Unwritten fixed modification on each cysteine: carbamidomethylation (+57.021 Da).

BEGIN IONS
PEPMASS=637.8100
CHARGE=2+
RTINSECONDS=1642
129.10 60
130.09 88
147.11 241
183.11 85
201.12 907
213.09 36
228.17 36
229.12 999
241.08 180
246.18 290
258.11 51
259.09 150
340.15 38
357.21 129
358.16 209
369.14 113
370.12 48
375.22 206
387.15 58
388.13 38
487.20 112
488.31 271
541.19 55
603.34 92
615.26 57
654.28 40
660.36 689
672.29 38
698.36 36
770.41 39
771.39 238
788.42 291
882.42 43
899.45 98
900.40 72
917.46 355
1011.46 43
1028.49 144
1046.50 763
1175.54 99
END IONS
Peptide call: VEEEQGDIEVK
Match confidence: 99%
Other possibilities: none in contention
PTMs: none | Calculated monoisotopic mass: 1273.6038 Da | Bonds covered: 10 of 10 | From protein: Dynein axonemal intermediate chain 7 (DNAI7, Q6TDU7) | Species: Homo sapiens | Measured neutral mass: 1273.605 Da
Assignments: b2 = 229.12; a2 = 201.12; y9 = 1046.50; y6 = 660.36; y8 = 917.46; y7 = 788.42; y2 = 246.18; y4 = 488.31; y1 = 147.11; y7-17 = 771.39; b3 = 358.16; y3 = 375.22; int EE-18 = 241.08; int EE = 259.09; y9-18 = 1028.49; y3-18 = 357.21; int EEQ-18 = 369.14; b4 = 487.20; y10 = 1175.54; y8-18 = 899.45; y5 = 603.34; y1-17 = 130.09; b8 = 900.40; y1-18 = 129.10; int EEQ = 387.15; b5 = 615.26; int EQ = 258.11; int EEE-18 = 370.12; b6-18 = 654.28; y7-18 = 770.41; b6 = 672.29; int EEE = 388.13; b3-18 = 340.15; y2-18 = 228.17

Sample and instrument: In terms of species, the sample is from Homo sapiens. Protease for the digest: trypsin. Dissociation method: HCD.